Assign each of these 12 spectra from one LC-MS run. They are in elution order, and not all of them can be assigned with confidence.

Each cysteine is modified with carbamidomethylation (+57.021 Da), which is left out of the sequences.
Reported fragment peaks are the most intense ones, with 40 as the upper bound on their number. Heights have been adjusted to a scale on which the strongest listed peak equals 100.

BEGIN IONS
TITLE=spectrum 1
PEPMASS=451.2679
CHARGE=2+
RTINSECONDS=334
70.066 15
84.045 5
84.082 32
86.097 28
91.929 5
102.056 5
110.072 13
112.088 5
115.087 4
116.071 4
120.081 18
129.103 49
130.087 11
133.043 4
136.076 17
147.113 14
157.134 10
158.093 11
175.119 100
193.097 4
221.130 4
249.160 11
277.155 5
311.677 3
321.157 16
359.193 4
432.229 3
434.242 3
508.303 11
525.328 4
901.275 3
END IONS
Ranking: not identified

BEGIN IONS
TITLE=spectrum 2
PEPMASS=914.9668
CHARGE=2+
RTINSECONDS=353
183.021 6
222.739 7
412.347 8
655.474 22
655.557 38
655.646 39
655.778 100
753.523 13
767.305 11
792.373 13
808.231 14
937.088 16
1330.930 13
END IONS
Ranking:
1) LFDDLTSSYKAERQR: 0.50
Peak annotations:
  792.373 b7

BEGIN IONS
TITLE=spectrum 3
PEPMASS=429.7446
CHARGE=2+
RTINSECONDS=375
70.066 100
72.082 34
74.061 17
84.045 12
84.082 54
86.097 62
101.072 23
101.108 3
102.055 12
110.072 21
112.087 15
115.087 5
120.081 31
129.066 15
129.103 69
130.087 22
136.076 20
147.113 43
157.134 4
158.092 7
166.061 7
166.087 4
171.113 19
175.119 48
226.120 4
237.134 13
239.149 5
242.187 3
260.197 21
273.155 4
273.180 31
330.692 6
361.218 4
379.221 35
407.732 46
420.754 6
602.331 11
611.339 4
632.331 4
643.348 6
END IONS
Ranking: no confident match

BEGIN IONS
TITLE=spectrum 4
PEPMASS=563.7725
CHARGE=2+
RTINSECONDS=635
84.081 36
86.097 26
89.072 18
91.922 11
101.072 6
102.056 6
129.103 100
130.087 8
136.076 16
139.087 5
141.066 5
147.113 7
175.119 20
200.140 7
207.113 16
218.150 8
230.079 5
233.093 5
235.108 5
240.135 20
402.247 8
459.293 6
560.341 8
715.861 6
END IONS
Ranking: not identified

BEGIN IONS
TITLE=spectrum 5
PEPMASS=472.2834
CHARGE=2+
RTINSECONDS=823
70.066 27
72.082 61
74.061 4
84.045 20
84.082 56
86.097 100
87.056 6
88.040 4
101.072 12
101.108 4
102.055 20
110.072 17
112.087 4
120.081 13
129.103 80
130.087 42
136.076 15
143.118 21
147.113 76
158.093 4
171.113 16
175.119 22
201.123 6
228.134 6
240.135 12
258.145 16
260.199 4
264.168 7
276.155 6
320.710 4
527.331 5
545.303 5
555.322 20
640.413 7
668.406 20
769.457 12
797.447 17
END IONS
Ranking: no peptide assigned

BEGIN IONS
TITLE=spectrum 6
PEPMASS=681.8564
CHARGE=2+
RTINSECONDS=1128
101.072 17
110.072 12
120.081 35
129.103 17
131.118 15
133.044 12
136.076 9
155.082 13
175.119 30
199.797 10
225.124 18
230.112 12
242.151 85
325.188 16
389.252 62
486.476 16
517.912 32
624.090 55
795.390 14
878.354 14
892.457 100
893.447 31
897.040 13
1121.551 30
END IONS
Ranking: none found

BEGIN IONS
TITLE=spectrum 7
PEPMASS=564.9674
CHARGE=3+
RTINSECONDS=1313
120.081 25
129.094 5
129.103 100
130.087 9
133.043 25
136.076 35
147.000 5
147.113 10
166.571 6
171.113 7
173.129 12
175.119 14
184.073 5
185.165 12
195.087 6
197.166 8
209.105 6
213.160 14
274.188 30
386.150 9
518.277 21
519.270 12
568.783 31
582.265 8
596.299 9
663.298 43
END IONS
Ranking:
1) KLVTDPTFKPCQMK: 0.60
Peak annotations:
  120.081 F immonium
  129.103 y1-H2O
  130.087 y1-NH3
  133.043 C(cam) immonium
  147.113 y1
  386.150 internal PCQ
  568.783 y9²⁺
  663.298 y5

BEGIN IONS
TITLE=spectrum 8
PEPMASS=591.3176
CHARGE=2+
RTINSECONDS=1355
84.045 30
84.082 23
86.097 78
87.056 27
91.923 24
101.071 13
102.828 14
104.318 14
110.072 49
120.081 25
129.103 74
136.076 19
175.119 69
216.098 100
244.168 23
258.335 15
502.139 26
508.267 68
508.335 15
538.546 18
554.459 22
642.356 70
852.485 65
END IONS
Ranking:
1) TNNPLPLEQR: 0.80
Peak annotations:
  84.045 E-H2O immonium
  86.097 L/I immonium
  87.056 N immonium
  101.071 Q immonium
  175.119 y1
  216.098 b2
  642.356 y5
  852.485 y7

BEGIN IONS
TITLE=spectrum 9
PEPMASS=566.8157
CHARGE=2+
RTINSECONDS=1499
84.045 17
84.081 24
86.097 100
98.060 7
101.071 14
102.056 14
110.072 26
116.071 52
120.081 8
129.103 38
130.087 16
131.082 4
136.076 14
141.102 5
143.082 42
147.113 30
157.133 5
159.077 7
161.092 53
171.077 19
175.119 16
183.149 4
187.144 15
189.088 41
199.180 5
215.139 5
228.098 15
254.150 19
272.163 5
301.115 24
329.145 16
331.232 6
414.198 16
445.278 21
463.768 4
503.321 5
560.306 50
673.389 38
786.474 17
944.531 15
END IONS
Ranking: none found

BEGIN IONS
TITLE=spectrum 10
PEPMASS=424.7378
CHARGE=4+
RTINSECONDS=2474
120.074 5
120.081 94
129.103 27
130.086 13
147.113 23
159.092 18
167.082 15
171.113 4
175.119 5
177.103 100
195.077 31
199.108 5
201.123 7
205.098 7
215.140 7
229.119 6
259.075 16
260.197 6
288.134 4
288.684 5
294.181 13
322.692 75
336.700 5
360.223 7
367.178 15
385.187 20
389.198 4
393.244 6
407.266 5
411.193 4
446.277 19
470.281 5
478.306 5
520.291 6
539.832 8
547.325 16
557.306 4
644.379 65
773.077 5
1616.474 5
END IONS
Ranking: none found

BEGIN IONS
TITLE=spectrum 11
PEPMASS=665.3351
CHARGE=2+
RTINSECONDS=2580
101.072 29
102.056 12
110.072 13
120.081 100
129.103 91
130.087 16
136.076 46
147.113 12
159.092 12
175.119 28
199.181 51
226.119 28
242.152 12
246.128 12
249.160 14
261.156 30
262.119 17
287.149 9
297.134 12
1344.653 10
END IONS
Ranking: none found

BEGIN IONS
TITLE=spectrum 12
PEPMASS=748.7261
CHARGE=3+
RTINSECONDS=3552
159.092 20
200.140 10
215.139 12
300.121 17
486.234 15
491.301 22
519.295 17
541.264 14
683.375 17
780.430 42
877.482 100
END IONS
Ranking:
1) EIWGVEPSDLQIPPPNLPKD: 0.60
Peak annotations:
  159.092 W immonium
  215.139 a2
  300.121 internal PSD
  486.234 b4
  519.295 internal PPPNL
  541.264 internal PSDLQ
  683.375 y6
  780.430 y7
  877.482 y8

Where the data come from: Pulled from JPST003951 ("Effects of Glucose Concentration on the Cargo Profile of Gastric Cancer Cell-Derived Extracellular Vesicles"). The analysed material came from Mus musculus. Experimental condition: strain: GAN-KP gastric cancer cells; material: extracellular vesicles from conditioned medium. The digest was prepared with trypsin. Acquired on Q Exactive.